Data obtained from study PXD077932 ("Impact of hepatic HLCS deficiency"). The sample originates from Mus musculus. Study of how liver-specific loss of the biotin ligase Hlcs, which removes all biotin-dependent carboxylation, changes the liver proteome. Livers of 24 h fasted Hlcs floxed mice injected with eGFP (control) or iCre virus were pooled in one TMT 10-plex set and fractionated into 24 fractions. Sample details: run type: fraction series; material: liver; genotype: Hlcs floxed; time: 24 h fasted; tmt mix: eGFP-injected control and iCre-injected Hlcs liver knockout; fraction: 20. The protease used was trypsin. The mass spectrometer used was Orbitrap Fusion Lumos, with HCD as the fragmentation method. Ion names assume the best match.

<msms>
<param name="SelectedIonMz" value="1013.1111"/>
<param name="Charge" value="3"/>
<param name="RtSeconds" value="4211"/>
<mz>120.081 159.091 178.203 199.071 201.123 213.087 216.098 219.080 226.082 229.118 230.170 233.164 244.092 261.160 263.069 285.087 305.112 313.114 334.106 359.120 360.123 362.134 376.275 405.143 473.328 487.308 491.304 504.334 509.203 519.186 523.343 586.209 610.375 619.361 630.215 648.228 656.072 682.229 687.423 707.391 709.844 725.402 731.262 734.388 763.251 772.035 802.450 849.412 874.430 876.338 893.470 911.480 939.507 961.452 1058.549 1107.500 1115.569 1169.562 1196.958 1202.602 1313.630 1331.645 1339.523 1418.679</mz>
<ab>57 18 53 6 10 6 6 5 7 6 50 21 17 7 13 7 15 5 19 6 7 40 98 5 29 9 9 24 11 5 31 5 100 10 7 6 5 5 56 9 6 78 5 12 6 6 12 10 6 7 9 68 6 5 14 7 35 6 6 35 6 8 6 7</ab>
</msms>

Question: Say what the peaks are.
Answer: y1 +K[TMT6plex] 376.275, y2 +F 523.343, y3 +S 610.375, y4 +D 725.402, y5 +W 911.480, y6 +F 1058.549, y7 +G 1115.569, y8 +S 1202.602, y9 +E 1331.645, b3 +ADM[Oxidation] 334.106, b4 +A 405.143, b5 +N 519.186, b6 +E 648.228, b7 +D 763.251, b8 +L 876.338, y4-H2O 707.391, y5-H2O 893.470, y9-H2O 1313.630, b6-H2O 630.215, internal LS 201.123, internal TN 216.098, internal M[Oxidation]A 219.080, internal NE-H2O 226.082, internal DL 229.118, internal NE 244.092, internal DM[Oxidation] 263.069, internal NED 359.120, immonium F 120.081, immonium W 159.091, intact tag 230.170

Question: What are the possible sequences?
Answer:
1) ADM[Oxidation]ANEDLLSDGTNENESGFWDSFK[TMT6plex]	0.99

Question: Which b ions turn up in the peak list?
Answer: b3, b4, b5, b6, b7 and b8.